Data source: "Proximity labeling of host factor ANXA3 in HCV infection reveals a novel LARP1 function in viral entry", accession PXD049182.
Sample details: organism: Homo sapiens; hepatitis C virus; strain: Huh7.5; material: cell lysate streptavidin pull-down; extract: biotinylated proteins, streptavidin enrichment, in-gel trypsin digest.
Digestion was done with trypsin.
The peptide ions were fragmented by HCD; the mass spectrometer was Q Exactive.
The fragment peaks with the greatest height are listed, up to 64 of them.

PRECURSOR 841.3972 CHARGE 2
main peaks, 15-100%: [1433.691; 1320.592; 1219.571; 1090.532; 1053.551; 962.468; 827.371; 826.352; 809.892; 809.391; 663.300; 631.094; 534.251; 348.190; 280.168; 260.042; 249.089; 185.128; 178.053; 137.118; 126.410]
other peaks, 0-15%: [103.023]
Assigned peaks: 185.128 is y1, 249.089 is b2, 348.190 is y2, 534.251 is y4, 663.300 is y5, 809.391 is prec-CH4SO 2+, 809.892 is prec-CH4SO 2+ M+1, 826.352 is y6, 962.468 is y7, 1090.532 is y8, 1219.571 is y9, 1320.592 is y10, 1433.691 is y11
Best candidate: M[Oxidation]TITEQK[Label:13C(6)15N(2)]YEGEYR[Label:13C(6)15N(4)]
Match probability: 0.99
Explained intensity: 77%; Bonds covered: 10 of 12; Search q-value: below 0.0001; Order not fixed by the main ion series: M1-T2, G10-E11